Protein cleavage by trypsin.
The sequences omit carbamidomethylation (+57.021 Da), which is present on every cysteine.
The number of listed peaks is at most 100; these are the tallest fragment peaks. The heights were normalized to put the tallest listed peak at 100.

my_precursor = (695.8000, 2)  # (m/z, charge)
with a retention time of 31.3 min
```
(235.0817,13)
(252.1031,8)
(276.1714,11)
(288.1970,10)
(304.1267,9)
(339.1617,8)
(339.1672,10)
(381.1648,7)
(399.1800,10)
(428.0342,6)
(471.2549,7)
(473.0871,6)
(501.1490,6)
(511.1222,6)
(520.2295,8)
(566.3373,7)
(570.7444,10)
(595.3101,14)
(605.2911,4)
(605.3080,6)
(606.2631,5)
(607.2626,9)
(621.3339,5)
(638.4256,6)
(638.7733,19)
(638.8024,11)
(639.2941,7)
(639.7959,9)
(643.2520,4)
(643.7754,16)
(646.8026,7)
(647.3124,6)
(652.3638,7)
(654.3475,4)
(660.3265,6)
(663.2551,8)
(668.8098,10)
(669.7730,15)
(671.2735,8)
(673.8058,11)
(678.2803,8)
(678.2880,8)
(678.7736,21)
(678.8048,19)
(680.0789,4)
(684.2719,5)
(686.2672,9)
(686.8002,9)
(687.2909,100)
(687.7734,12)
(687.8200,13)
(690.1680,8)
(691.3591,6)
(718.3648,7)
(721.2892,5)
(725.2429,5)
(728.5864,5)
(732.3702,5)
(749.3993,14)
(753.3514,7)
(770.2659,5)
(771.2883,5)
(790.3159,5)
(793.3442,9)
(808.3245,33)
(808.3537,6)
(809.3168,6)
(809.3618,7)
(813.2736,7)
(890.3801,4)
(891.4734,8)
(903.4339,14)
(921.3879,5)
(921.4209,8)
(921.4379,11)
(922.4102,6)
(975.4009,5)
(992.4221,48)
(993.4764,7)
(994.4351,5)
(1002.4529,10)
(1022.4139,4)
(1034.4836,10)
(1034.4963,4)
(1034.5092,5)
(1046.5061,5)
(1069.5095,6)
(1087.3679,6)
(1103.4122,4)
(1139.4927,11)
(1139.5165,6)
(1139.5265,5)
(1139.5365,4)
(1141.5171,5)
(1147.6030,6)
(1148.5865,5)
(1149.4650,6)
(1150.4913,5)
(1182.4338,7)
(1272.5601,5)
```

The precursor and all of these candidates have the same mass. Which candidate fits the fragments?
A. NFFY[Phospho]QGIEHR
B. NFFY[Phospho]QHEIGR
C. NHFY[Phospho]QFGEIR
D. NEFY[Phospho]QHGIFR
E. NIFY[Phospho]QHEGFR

(C)
Totals of matched b and y ions: 1 for A, 1 for B, 8 for C, 1 for D and 1 for E.

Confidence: confident
Interpreted peaks:
parent-NH3++ 687.29
y7+ 992.42
y9++ 638.77
y6+ 749.40
b2-NH3+ 235.08
y8+ 1139.49
b3+ 399.18
parent-H2O++ 686.80
parent-H3PO4++ 646.80
b3-H2O+ 381.16
y6-NH3+ 732.37
y5+ 621.33
b5+ 770.27
y7-NH3+ 975.40
b8+ 1103.41